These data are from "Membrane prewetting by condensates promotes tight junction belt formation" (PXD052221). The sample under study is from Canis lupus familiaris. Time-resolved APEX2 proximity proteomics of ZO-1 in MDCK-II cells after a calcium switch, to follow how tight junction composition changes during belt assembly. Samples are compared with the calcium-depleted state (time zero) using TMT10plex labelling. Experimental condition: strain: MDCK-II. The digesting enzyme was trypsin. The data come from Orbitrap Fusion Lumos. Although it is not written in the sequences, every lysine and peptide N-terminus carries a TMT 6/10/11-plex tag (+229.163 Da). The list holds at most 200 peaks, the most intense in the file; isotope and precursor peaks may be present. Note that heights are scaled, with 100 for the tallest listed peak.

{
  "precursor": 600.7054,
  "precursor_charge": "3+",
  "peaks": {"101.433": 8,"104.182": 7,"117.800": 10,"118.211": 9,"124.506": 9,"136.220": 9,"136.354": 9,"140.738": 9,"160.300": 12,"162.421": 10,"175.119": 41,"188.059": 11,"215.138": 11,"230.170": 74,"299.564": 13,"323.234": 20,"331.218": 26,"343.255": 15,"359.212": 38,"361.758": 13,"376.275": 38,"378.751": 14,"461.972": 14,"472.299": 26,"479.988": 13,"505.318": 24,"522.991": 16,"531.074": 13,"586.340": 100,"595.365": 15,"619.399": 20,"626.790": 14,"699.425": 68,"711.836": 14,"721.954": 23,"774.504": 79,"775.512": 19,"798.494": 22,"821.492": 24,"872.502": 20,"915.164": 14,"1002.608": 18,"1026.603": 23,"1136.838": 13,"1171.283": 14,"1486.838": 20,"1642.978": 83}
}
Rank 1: ELNLVLDEIKR
Confidence: 99%
Chemical formula: C75[13C]8H144N18[15N]2O23; Calculated mass: 1799.0922 Da; Error: +1.2 ppm; Backbone bonds with an ion: 8 of 10; Protein: Alpha-1,3-mannosyl-glycoprotein 4-beta-N-acetylglucosaminyltransferase B (MGAT4B, A0A8C0S0F8); Location: 63-73; Protein's organism: Canis lupus; Order not shown by the fragments: L6-D7, I9-K10
Peak annotations:
mz,ion
175.119,y1
323.234,y3++
774.504,y4
1002.608,y6
359.212,b1
472.299,b2
586.340,b3
699.425,b4
798.494,b5
1026.603,b7
378.751,y4-H2O++
872.502,y5-NH3
331.218,a1
230.170,intact tag
775.512,y4 M+1